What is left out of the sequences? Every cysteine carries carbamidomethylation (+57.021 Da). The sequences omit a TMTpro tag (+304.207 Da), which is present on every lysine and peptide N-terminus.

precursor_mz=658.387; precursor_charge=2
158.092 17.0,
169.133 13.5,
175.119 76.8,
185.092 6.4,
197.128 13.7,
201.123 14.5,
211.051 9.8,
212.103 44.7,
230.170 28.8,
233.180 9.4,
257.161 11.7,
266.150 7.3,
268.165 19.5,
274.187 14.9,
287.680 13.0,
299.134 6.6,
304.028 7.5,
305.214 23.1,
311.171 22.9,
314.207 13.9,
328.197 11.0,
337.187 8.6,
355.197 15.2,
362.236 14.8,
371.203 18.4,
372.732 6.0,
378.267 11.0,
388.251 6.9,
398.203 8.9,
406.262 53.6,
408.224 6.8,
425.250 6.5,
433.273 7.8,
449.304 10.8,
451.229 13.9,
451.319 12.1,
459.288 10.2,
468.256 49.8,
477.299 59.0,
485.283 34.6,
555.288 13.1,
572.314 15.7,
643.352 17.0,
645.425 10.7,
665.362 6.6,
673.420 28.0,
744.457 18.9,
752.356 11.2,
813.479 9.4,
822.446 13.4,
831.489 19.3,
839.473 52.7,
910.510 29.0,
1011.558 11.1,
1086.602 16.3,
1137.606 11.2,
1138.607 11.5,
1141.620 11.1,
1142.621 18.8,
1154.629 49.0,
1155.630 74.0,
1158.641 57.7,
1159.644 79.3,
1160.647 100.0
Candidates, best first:
#1 TAPVASPNVR | very high
Modified residues: only the fixed ones
Molecular formula: C51[13C]7H99N15[15N]2O17
Calculated mass: 1314.7580 Da
Bond coverage: 7 of 9
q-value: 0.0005
Protein: Pyruvate carboxylase, mitochondrial (Pc, P52873)
Location: 21-30
Protein's organism: Rattus norvegicus
Measured neutral mass: 1314.759 Da
Cleavage: one end was not made by the enzyme
Order taken from the database: P3-V4, P7-N8
Identified fragments: 175.119 y1+, 477.299 b2+, 406.262 b1+, 839.473 y8+, 468.256 y4-NH3+, 212.103 PN internal, 485.283 y4+, 910.510 y9+, 673.420 b4+, 305.214 tag ion, 311.171 PNV internal, 268.165 APV internal, 831.489 b6+, 744.457 b5+, 371.203 y3-NH3+, 643.352 y6+, 158.092 y1-NH3+, 572.314 y5+, 355.197 PVAS internal, 274.187 y2+, 197.128 PV internal, 169.133 PV-CO internal, 822.446 y8-NH3+, 555.288 y5-NH3+, 257.161 y2-NH3+, 378.267 a1+, 449.304 a2+, 645.425 a4+, 459.288 b2-H2O+, 813.479 b6-H2O+, 398.203 SPNV internal, 299.134 SPN internal, 185.092 SP internal

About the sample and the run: The biological material was derived from Rattus norvegicus. Sample details: strain: Wistar (RjHan:WI), male; material: liver; fraction: 2. The proteins underwent trypsin digestion. How were the spectra acquired? On Q Exactive HF, using HCD.